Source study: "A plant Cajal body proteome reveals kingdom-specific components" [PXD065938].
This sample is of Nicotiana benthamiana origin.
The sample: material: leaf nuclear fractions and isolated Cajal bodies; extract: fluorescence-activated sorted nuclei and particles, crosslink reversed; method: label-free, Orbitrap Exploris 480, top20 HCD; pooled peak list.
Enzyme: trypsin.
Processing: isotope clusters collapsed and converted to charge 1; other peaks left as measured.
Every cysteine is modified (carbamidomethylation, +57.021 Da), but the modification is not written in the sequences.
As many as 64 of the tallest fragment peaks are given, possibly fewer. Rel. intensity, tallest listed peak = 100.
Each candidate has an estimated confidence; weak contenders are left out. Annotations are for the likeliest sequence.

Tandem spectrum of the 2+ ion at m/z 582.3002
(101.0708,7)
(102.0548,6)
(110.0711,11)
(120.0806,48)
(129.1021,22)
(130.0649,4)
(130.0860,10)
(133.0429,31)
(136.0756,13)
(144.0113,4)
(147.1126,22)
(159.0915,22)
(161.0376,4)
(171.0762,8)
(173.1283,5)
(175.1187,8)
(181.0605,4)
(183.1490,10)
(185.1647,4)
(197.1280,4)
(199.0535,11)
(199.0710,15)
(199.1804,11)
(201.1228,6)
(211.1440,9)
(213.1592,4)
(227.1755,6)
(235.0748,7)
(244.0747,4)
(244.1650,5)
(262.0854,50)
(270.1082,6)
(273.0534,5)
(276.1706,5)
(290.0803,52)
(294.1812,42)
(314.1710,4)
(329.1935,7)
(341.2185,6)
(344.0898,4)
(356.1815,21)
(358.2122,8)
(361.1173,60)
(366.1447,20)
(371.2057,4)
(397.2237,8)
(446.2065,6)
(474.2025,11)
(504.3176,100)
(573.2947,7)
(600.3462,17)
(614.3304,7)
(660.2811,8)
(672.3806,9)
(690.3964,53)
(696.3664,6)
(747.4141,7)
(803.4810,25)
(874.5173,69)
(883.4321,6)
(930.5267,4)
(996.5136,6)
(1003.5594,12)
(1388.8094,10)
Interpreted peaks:
y4	504.3176
y7	874.5173
b3	361.1173
y5	690.3964
b2	290.0803
a2	262.0854
immonium F	120.0806
y2	294.1812
a1	133.0429
y6	803.4810
y1-H2O	129.1021
immonium W	159.0915
y1	147.1126
y8	1003.5594
b4	474.2025
y1-NH3	130.0860
internal PI-CO	183.1490
internal PI	211.1440
internal PIF	358.2122
internal LWP	397.2237
b5	660.2811
precursor-H2O++	573.2947
immonium E	102.0548
a4	446.2065
y2-H2O	276.1706
internal ALW	371.2057
internal EAL	314.1710
Ranked matches: {"CEALWPIFK": "firm, 99%"}
PTMs: only the fixed ones
Calculated mass: 1162.5845 Da
Share of listed intensity explained: 71%
Bond coverage: 7 of 8
Precursor neutral mass: 1162.586 Da
Residues whose order the peaks leave open: P6-I7